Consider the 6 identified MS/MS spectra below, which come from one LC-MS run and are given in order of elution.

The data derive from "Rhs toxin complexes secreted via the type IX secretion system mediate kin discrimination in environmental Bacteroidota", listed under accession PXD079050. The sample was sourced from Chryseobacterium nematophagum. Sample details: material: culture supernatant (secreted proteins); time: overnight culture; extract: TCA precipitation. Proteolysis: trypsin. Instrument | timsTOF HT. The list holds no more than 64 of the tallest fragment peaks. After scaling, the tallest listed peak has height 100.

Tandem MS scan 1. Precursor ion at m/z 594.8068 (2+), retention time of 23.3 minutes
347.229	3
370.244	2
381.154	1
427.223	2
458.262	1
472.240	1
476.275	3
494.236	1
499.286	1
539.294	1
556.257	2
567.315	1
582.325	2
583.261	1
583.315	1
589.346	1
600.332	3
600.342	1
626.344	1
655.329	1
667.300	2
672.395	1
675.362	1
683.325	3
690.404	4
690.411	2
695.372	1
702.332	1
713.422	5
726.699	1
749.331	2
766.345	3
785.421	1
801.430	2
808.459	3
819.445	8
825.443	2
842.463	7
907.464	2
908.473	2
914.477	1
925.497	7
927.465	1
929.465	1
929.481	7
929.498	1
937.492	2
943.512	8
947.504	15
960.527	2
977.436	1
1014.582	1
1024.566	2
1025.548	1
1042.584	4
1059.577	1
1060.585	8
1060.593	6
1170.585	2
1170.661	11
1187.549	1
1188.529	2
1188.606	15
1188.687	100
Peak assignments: {"695.37": "y6", "808.46": "y7", "937.49": "y8", "381.15": "b3", "494.24": "b4", "766.35": "b7", "749.33": "b7-NH3", "1188.61": "precursor"}
First choice: HNEIGQSYLK
Est. probability: 90%
Alternative assignments: none
Another precursor seems to contribute: KLQETIETVK (2+), giving y3 347.23, b3 370.24, y4 476.28, b4 499.29, b5 600.33, y6 690.40, b6 713.42, y7 819.45, b7 842.46, b8 943.51, y8 947.50, b9 1042.58, y9 1060.59

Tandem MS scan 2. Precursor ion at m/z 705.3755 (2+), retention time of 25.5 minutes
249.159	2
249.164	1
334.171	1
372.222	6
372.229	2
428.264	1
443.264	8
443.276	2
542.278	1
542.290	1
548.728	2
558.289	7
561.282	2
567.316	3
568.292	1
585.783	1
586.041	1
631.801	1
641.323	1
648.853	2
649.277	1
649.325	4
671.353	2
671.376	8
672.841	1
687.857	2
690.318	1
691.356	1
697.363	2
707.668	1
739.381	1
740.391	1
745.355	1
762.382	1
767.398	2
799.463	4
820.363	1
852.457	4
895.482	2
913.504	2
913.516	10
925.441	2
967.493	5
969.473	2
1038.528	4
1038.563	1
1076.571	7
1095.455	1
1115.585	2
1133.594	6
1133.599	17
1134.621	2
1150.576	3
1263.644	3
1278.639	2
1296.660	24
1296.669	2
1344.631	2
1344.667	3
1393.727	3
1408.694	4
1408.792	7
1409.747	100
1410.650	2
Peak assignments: {"372.22": "y3", "443.26": "y4", "558.29": "y5", "671.38": "y6", "799.46": "y7", "913.52": "y8", "1076.57": "y9", "1133.59": "y10", "1296.66": "y11", "334.17": "b3", "739.38": "b6", "852.46": "b7", "967.49": "b8", "1038.53": "b9", "568.29": "b10++", "1263.64": "b11", "895.48": "y8-H2O", "1115.59": "y10-H2O", "1278.64": "y11-H2O", "249.16": "a2", "1409.75": "precursor"}
First choice: IYGYNKIDAPQK
Est. probability: 99%
Alternative assignments: none

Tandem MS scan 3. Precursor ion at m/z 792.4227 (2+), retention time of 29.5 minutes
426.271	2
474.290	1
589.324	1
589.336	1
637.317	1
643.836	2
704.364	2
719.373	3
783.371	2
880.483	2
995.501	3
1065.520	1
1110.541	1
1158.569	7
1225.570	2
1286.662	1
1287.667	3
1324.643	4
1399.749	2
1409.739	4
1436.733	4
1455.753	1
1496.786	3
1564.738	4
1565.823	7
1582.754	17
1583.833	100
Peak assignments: {"474.29": "y4", "589.32": "y5", "880.48": "y7", "1158.57": "y9", "1286.66": "y10", "643.84": "y10++", "1399.75": "y11", "1496.79": "y12", "426.27": "b4", "589.34": "b5", "704.36": "b6", "1110.54": "b9", "1225.57": "b10", "1324.64": "b11", "719.37": "b12++", "1583.83": "precursor"}
First choice: SPLKYDYKDDVLK
Est. probability: 99%
Alternative assignments: none

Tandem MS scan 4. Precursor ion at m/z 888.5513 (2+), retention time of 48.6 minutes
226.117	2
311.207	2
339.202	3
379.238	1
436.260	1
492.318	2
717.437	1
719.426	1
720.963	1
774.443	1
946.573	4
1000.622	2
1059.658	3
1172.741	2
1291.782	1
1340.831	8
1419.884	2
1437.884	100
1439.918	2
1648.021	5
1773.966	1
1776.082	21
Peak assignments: {"946.57": "y8", "1059.66": "y9", "1172.74": "y10", "1340.83": "y12", "1437.88": "y13", "1648.02": "y15", "226.12": "b3", "339.20": "b4", "436.26": "b5", "717.44": "b8", "311.21": "a4", "1776.08": "precursor", "379.24": "internal APIP", "492.32": "internal PPAIL"}
First choice: GAPIPPAILGPQLLYKK
Est. probability: 90%
Alternative assignments: none

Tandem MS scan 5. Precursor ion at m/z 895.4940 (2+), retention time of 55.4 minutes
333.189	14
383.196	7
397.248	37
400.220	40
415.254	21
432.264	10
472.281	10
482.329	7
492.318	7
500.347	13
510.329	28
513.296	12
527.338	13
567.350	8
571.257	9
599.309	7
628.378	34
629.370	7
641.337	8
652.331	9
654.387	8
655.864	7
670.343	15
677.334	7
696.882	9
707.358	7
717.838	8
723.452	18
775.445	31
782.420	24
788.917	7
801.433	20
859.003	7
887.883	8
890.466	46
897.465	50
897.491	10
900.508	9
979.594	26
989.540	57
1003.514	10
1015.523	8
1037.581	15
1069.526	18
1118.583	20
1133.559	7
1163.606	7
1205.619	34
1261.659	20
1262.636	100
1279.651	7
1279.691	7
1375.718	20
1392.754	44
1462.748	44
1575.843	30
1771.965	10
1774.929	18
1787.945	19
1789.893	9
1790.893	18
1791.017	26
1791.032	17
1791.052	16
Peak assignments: {"333.19": "y3", "432.26": "y4", "628.38": "y6", "775.45": "y7", "890.47": "y8", "989.54": "y9", "1118.58": "y10", "1205.62": "y11", "1262.64": "y12", "1375.72": "y13", "1462.75": "y14", "1575.84": "y15", "415.25": "b4", "801.43": "b8", "900.51": "b9", "1015.52": "b10", "397.25": "b4-H2O", "510.33": "b5-H2O", "567.35": "b6-H2O", "654.39": "b7-H2O"}
First choice: TLLSIGSEVDFPVVASR
Est. probability: 99%
Alternative assignments: none

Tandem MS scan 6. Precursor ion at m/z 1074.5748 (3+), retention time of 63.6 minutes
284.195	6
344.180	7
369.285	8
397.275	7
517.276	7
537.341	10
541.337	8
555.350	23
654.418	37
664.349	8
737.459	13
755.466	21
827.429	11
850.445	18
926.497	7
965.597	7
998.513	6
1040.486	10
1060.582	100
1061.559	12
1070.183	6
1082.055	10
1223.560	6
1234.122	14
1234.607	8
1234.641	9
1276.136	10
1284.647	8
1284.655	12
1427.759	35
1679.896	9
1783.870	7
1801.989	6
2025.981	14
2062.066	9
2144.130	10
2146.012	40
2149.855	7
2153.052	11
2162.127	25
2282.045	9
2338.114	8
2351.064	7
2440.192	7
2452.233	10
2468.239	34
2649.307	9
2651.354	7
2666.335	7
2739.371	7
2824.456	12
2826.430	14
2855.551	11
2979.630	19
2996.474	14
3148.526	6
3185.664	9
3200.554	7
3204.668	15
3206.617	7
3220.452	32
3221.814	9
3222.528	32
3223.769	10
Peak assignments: {"517.28": "y4", "664.35": "y5", "850.45": "y7", "1060.58": "y9", "1427.76": "y13", "1234.12": "y22++", "1284.65": "y23++", "284.20": "b3", "397.28": "b4", "555.35": "b6", "654.42": "b7", "755.47": "b8", "965.60": "b10", "2162.13": "b21", "1276.14": "y23-NH3++", "2649.31": "y24-H2O", "537.34": "b6-H2O", "737.46": "b8-H2O", "2144.13": "b21-H2O", "369.29": "a4"}
First choice: AVLISAVTPIMVQNENNPNGVPISVFNDIR
Est. probability: 90%
Alternative assignments: none